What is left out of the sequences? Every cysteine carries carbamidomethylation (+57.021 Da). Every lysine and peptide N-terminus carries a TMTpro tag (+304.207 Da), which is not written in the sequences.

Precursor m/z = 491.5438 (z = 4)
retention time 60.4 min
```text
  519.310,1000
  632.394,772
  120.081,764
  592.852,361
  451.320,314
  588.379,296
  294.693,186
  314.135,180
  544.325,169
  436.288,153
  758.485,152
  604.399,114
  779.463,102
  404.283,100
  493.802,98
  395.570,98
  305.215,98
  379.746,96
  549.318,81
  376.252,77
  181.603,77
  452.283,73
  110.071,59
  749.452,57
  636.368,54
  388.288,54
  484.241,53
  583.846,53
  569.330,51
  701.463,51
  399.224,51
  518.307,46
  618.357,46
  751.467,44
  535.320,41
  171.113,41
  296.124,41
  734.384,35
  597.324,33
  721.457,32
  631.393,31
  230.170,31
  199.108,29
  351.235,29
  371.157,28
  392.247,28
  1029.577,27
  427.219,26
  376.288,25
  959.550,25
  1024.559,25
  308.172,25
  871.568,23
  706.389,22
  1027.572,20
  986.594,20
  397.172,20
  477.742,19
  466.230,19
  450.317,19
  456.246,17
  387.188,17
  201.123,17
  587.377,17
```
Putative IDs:
  VDLFPTDIGLHK - very high
Monoisotopic mass: 1962.1435 Da; Mass error: +1.3 ppm; Bond coverage: 11 of 11; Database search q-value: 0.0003
Matched peaks:
b2+	519.310
b3+	632.394
Imm-F	120.081
y8++	592.852
y1+	451.320
y2+	588.379
y2++	294.693
internal PTD	314.135
y7++	544.325
y5++	436.288
y4+	758.485
a3+	604.399
b4+	779.463
b1+	404.283
y6++	493.802
y8+++	395.570
whole tag	305.215
y4++	379.746
Imm-H	110.071
internal PTDIG	484.241
y8-H2O++	583.846
y3+	701.463
internal DIGL	399.224
a4+	751.467
y7-H2O++	535.320
internal IG	171.113
internal PTD-H2O	296.124
internal PTDIGL	597.324
internal PT	199.108
y3++	351.235
internal PTDI	427.219
a1+	376.288
b6-H2O+	959.550
internal GLH	308.172
y5+	871.568
y6+	986.594
internal TDIG	387.188

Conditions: Organism(s): Mus musculus. The sample: multiplex: pooled TMTpro-16plex channels of mixed experimental conditions. Enzyme: trypsin. Acquisition details: instrument Orbitrap Eclipse, fragmentation HCD.